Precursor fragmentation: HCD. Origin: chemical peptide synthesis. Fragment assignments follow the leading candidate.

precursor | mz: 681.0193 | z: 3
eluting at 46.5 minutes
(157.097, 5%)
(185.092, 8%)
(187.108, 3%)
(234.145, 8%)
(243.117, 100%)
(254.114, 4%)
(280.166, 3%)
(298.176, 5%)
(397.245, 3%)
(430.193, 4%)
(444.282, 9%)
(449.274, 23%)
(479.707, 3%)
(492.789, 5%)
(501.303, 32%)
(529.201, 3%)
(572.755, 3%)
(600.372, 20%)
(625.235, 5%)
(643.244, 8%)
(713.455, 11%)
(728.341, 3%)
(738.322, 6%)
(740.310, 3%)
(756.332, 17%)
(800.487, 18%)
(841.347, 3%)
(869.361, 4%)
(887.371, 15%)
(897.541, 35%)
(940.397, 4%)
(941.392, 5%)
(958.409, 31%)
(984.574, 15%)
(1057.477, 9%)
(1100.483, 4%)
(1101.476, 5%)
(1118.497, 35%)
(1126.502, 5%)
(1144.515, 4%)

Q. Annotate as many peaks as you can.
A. 234.145 y2 +SK, 444.282 y4 +PI, 501.303 y5 +G, 600.372 y6 +V, 713.455 y7 +L, 800.487 y8 +S, 897.541 y9 +P, 449.274 y9^2, 984.574 y10 +S, 492.789 y10^2, 529.201 b4, 643.244 b5 +N, 756.332 b6 +L, 887.371 b7 +M, 958.409 b8 +A, 479.707 b8^2, 1057.477 b9 +V, 1144.515 b10 +S, 572.755 b10^2, 625.235 b5-H2O, 738.322 b6-H2O, 869.361 b7-H2O, 940.397 b8-H2O, 1126.502 b10-H2O, 157.097 internal VG, 185.092 internal SP, 187.108 internal VS, 280.166 internal PSL-H2O, 298.176 internal PSL, 397.245 internal PSLV, 941.392 b8-H2O 13C

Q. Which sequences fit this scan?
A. EDFHNLMAVSPSLVGPISK
How sure: very high, 99%